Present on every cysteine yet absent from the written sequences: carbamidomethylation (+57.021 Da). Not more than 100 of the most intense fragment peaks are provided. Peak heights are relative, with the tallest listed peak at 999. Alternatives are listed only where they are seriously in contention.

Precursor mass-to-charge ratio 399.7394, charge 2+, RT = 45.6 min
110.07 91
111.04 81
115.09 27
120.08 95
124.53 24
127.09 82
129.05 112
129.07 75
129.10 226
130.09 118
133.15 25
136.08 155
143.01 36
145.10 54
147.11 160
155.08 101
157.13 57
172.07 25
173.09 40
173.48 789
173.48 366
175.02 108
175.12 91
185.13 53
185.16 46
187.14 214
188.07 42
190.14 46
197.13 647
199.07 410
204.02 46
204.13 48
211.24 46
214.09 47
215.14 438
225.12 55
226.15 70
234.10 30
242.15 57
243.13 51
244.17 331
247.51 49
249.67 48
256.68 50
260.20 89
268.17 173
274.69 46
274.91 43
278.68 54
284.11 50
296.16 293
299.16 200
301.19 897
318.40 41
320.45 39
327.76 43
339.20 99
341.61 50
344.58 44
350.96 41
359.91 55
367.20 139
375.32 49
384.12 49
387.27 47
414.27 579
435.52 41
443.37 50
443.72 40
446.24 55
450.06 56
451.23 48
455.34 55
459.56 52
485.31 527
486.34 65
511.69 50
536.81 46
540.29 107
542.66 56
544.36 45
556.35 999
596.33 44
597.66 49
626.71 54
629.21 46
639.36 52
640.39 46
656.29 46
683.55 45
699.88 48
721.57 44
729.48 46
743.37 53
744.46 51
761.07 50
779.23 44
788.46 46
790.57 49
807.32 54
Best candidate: ELAALGPK
Match confidence: 99%
Not ruled out: none
Calculated mass: 797.4647 Da
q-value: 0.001
From protein: diaminopimelate epimerase (CHLRE_05g237400v5, A0A2K3DT07)
Position in protein: 217-224
Neutral mass: 797.464 Da
Residues the ladder does not order: E1-L2
Annotation: 147.11 is y1, 244.17 is y2, 301.19 is y3, 414.27 is y4, 485.31 is y5, 556.35 is y6, 278.68 is y6^2+, 243.13 is b2, 129.10 is y1-H2O, 130.09 is y1-NH3, 226.15 is y2-H2O, 225.12 is b2-H2O, 296.16 is b3-H2O, 367.20 is b4-H2O, 215.14 is a2, 242.15 is int(ALG), 268.17 is int(LGP), 339.20 is int(ALGP)

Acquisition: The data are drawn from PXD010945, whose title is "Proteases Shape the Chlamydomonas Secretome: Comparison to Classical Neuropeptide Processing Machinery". Origin (species): Chlamydomonas reinhardtii. Experimental condition: material: soluble secretome of mating gametes; extract: SDS-PAGE gel slice, tryptic digest. Peptides were generated by digestion with trypsin. Instrument: Orbitrap Fusion; fragmentation: HCD.